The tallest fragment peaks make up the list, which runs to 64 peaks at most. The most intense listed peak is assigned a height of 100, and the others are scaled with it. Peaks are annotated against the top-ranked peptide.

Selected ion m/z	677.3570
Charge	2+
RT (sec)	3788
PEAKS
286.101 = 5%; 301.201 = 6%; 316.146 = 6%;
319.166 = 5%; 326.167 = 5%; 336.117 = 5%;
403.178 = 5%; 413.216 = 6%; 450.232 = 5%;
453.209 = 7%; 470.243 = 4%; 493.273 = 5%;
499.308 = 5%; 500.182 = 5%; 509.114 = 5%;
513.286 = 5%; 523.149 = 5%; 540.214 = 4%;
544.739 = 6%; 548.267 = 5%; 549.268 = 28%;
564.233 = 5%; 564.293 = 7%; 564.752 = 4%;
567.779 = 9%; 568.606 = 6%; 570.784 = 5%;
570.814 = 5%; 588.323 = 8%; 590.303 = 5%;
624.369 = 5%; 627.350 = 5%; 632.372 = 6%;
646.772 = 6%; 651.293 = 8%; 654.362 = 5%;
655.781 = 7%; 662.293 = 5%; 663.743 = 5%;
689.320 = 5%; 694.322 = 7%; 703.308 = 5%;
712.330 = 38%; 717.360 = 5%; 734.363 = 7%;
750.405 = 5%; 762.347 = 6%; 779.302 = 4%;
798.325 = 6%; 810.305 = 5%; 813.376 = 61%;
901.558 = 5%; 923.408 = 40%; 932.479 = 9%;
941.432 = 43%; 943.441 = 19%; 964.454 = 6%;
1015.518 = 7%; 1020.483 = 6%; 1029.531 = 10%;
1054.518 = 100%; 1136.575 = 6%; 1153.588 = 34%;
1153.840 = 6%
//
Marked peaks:
- 549.268: y4
- 712.330: y5
- 813.376: y6
- 941.432: y7
- 1054.518: y8
- 1153.588: y9
- 694.322: y5-H2O
- 624.369: b6-H2O
Matches:
1. SLVIQTYTWDK - 0.99
Elemental formula: C63H96N14O19; Precursor error: +1.4 ppm; Matched intensity: 46%; Backbone bonds with an ion: 6 of 10; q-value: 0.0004; From protein: Uridylate-specific endoribonuclease (ENDOU, A0A673WVI6); Position in protein: 361-371; Order not shown by the fragments: S1-L2, T8-K11

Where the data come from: Digest: trypsin. Instrument = timsTOF Pro.